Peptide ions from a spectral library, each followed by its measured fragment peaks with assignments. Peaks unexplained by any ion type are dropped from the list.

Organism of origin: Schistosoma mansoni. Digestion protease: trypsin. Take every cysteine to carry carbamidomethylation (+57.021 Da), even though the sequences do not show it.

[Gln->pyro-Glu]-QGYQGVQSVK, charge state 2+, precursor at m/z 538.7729
84.045=18 <a1>
84.081=29 <imm K-NH3>
101.071=19 <imm Q>
129.102=27 <y1-H2O>
130.086=16 <y1-NH3>
136.076=100 <imm Y>
147.113=27 <y1>
169.060=2 <b2>
246.181=6 <y2>
285.156=3 <int QGV>
292.130=7 <int YQ>
297.156=2 <int VQS-H2O>
304.129=15 <a3>
315.168=2 <int VQS>
332.124=7 <b3>
333.214=15 <y3>
349.151=11 <int GYQ>
372.188=2 <int GVQS>
443.262=10 <y4-H2O>
444.245=12 <y4-NH3>
460.182=4 <b4>
461.272=16 <y4>
517.204=13 <b5>
560.340=7 <y5>
617.362=61 <y6>
728.392=26 <y7-NH3>
745.418=4 <y7>
ID confidence: 99%